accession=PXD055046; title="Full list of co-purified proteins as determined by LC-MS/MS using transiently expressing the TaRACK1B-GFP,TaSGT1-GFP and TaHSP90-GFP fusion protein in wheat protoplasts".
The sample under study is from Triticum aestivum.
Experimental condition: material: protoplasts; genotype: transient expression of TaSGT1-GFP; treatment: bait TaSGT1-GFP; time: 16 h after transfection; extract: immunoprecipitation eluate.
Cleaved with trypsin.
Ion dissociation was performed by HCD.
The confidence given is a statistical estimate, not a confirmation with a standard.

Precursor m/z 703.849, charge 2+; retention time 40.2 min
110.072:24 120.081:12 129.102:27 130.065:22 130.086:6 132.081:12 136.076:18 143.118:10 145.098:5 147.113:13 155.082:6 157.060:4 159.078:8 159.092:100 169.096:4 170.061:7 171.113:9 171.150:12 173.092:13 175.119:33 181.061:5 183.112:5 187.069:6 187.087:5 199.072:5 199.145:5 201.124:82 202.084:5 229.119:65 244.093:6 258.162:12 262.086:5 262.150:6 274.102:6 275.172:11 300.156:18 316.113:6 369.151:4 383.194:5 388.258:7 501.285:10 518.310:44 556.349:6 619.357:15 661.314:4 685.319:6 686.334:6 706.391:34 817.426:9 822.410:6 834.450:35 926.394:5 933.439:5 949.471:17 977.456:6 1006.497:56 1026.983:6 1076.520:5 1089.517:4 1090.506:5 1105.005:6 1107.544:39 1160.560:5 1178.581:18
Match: DLATGDQSTPFVR (confidence 99%)
Bonds covered: 9 of 12
Organism: Triticum aestivum
Observed mass: 1405.683 Da
Stretches of unproven order: D1-L2, P10-V12
Fragment ions: 120.081 = imm. F | 145.098 = int(AT-CO) | 155.082 = int(AT-H2O) | 159.078 = int(TG) | 173.092 = int(AT) | 175.119 = y1+ | 201.124 = a2+ | 229.119 = b2+ | 244.093 = int(DQ) | 274.102 = int(TGD) | 300.156 = b3+ | 383.194 = b4-H2O+ | 501.285 = y4-NH3+ | 518.310 = y4+ | 619.357 = y5+ | 706.391 = y6+ | 817.426 = y7-NH3+ | 834.450 = y7+ | 949.471 = y8+ | 1006.497 = y9+ | 1107.544 = y10+ | 1178.581 = y11+